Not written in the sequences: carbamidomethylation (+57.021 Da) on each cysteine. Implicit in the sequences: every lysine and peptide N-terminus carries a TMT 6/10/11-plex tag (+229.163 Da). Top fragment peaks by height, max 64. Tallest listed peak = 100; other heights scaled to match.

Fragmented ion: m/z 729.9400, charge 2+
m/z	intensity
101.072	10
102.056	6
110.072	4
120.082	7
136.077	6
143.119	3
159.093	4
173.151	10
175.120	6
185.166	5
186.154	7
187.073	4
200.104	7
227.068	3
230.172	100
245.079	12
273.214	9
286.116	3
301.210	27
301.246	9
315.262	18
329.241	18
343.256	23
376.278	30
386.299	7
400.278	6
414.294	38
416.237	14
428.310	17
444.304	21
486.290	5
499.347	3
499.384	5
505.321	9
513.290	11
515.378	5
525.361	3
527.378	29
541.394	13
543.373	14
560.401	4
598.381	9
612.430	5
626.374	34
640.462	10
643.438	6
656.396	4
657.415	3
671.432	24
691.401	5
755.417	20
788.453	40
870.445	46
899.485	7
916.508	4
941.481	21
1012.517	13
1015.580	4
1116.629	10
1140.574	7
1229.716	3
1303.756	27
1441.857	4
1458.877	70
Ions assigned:
| m/z | ion |
|---|---|
| 376.278 | y1 +K |
| 505.321 | y2 +E |
| 691.401 | y3 +W |
| 788.453 | y4 +P |
| 916.508 | y5 +Q |
| 1015.580 | y6 +V |
| 1116.629 | y7 +T |
| 343.256 | b1 +I |
| 444.304 | b2 +T |
| 543.373 | b3 +V |
| 671.432 | b4 +Q |
| 899.485 | y5-NH3 |
| 525.361 | b3-H2O |
| 315.262 | a1 |
| 515.378 | a3 |
| 643.438 | a4 |
| 1458.877 | precursor |
| 101.072 | imm. Q |
| 102.056 | imm. E |
| 159.093 | imm. W |
| 230.172 | intact tag |
Top hit: ITVQPWEK (0.99)
Modifications: only the fixed ones
Formula: C63[13C]8H113N13[15N]2O17
Theoretical neutral mass: 1457.8648 Da
Precursor error: +0.4 ppm
Explained intensity: 45%
Backbone bonds with an ion: 7 of 7
From protein: Ribosome-recycling factor (frr, Q0KA19)
Specificity: one end was not made by the enzyme
Order not fixed by the main ion series: none

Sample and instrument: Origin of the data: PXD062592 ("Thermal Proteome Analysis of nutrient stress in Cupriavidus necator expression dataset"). The origin of the sample is Cupriavidus necator H16. The sample: strain: H16; material: cells. The protease used was trypsin. The instrument in this experiment was Q Exactive. Fragment peaks have been charge-reduced to 1+ wherever their charge could be determined.